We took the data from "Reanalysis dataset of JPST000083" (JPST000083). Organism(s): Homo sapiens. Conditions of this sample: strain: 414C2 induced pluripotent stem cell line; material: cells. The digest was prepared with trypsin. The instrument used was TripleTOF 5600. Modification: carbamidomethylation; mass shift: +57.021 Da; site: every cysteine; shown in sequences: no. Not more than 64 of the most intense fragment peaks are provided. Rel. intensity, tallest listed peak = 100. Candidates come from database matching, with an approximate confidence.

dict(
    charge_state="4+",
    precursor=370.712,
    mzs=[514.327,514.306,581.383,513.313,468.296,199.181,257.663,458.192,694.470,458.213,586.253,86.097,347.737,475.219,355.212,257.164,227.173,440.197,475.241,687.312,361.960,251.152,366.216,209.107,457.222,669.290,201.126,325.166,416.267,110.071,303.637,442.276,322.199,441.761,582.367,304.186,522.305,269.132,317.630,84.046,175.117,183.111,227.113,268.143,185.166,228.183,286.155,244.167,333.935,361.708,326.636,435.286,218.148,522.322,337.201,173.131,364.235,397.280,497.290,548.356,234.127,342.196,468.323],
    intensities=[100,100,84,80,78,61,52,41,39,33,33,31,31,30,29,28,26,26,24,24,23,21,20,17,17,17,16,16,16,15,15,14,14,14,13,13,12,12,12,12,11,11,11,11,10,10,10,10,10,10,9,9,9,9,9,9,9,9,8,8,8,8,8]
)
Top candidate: ERGDQTVLILHAK
Posterior probability: 99%
Elemental formula: C64H110N20O20
Monoisotopic mass: 1478.8205 Da
Matched intensity: 40%
Backbone bonds with an ion: 9 of 12
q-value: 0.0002
From protein: Recombining binding protein suppressor of hairless (RBPJ, Q06330)
Residues: 42-54
Species: Homo sapiens
Measured neutral mass: 1478.819 Da
Order not shown by the fragments: E1-R2, G3-D4, A12-K13
Fragment ions:
Imm-E-H2O	84.05
Imm-L/I	86.10
Imm-H	110.07
y2-NH3	201.13
y2	218.15
b2-H2O	268.14
b2-NH3	269.13
b2	286.16
b3-H2O	325.17
y3-H2O	337.20
y6++	347.74
y3	355.21
internal ILH	364.24
parent-H2O++++	366.22
b4-H2O	440.20
internal RGDQ	457.22
b4	458.19
y4	468.30
y5	581.38
b5	586.25
b6-H2O	669.29
b6	687.31
y6	694.47